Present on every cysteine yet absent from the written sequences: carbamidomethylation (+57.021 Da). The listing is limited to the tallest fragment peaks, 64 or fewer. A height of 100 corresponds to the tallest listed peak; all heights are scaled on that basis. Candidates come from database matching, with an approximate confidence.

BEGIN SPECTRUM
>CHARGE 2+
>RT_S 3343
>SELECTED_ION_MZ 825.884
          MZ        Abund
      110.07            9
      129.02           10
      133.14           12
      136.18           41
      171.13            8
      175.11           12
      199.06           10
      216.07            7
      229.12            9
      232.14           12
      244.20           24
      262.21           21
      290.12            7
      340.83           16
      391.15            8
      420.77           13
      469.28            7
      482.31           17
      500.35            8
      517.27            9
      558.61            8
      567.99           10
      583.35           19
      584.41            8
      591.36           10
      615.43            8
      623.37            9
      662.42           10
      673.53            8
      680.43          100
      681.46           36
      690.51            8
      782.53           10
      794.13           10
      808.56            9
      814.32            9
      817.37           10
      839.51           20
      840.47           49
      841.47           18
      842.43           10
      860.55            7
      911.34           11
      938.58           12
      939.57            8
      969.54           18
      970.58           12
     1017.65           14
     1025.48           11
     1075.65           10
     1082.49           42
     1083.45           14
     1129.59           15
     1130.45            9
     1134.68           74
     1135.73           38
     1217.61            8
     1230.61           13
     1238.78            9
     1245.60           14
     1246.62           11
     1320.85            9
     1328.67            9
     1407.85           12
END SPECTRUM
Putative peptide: NESGEPVVSEIYDGR
P(correct): 0.99
Modifications: none
Elemental formula: C69H107N19O28
Intensity explained: 30%
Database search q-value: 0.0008
Species: Toxoplasma gondii
Neutral mass: 1649.753 Da
Stretches of unproven order: N1-E2, G4-E5, P6-V7, S9-E10, I11-D13
Annotation: 136.18 [imm(Y)] | 175.11 [y(1)] | 216.07 [a(2)] | 232.14 [y(2)] | 244.20 [b(2)] | 500.35 [b(5)-NH3] | 517.27 [b(5)] | 567.99 [y(10)^2] | 623.37 [y(5)] | 839.51 [y(7)] | 938.58 [y(8)] | 939.57 [y(8) M+1] | 1134.68 [y(10)] | 1135.73 [y(10) M+1] | 1320.85 [y(12)] | 1407.85 [y(13)]

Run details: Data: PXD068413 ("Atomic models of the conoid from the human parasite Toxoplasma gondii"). Origin (species): Toxoplasma gondii. Enzyme: trypsin. Tandem mass spectra were obtained on Orbitrap Eclipse. The fragment scans are low resolution (about ±0.5 m/z).